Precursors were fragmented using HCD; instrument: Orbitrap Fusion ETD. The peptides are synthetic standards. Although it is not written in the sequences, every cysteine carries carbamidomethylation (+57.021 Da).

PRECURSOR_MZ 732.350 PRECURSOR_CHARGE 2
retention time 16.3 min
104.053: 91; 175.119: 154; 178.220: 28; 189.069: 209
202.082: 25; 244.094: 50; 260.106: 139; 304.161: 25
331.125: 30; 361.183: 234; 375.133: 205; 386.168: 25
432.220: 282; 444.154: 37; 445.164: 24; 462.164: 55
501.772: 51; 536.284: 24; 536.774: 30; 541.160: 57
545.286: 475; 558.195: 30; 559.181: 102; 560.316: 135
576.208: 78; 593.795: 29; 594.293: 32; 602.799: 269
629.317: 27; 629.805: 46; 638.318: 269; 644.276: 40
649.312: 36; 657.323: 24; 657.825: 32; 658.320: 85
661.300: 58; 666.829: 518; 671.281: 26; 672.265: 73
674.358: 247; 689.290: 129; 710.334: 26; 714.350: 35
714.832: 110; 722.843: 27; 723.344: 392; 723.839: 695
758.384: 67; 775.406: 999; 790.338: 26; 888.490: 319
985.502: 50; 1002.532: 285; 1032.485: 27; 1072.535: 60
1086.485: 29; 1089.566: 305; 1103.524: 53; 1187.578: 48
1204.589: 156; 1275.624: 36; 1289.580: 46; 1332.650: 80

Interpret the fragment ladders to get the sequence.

With a charge of 2+, the precursor at m/z 732.350 amounts to 1462.685 Da as a neutral molecule.

Starting from water plus a proton (19.018), the y series reads from the C-terminus:
y1 175.119: +156.101 = R
y2 304.161: +129.042 = E
y3 361.183: +57.022 = G
y4 432.220: +71.037 = A
y5 560.316: +128.096 = K
y6 674.358: +114.042 = N
y7 775.406: +101.048 = T
y8 888.490: +113.084 = L/I
y9 1002.532: +114.042 = N
y10 1089.566: +87.034 = S
y11 1204.589: +115.023 = D
y12 1275.624: +71.035 = A
y13 1332.650: +57.026 = G
The last y ion falls 131.04 short of MH+, which corresponds to M

b series, read from the N-terminus, starting from a proton (1.007):
b2 189.069: +188.062 = a mass that would fit G + M, or S + T
b3 260.106: +71.037 = A
b4 375.133: +115.027 = D
b5 462.164: +87.031 = S
b6 576.208: +114.044 = N
b7 689.290: +113.082 = L/I
b8 790.338: +101.048 = T
b10 1032.485: +242.147 = a mass that would fit K + N
b11 1103.524: +71.039 = A
b13 1289.580: +186.056 = a mass that would fit A + D, or E + G
What remains between the final b ion and the whole peptide (MH+, less water)? 156.10 = R

matched_peptide = MGADSNITNKAGER; calculated_mass = 1462.683 Da. Telling L from I takes more than these masses.

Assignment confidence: very high
Annotation: {"104.053": "immonium M", "175.119": "y1", "189.069": "b2", "202.082": "int SN", "244.094": "int GAD", "260.106": "b3", "304.161": "y2", "331.125": "int GADS", "361.183": "y3", "375.133": "b4", "432.220": "y4", "444.154": "b5-H2O", "462.164": "b5", "501.772": "y9²⁺", "536.284": "y10-H2O²⁺", "536.774": "y10-NH3²⁺", "545.286": "y10²⁺", "558.195": "b6-H2O", "559.181": "b6-NH3", "560.316": "y5", "576.208": "b6", "593.795": "y11-H2O²⁺", "594.293": "y11-H2O²⁺ 13C", "602.799": "y11²⁺", "629.317": "y12-H2O²⁺", "629.805": "y12-NH3²⁺", "638.318": "y12²⁺", "657.825": "y13-H2O²⁺", "658.320": "y13-NH3²⁺", "661.300": "a7", "666.829": "y13²⁺", "671.281": "b7-H2O", "672.265": "b7-NH3", "674.358": "y6", "689.290": "b7", "723.344": "precursor-H2O²⁺", "723.839": "precursor-NH3²⁺", "758.384": "y7-NH3", "775.406": "y7", "790.338": "b8", "888.490": "y8", "985.502": "y9-NH3", "1002.532": "y9", "1032.485": "b10", "1072.535": "y10-NH3", "1086.485": "b11-NH3", "1089.566": "y10", "1103.524": "b11", "1204.589": "y11", "1275.624": "y12", "1289.580": "b13", "1332.650": "y13"}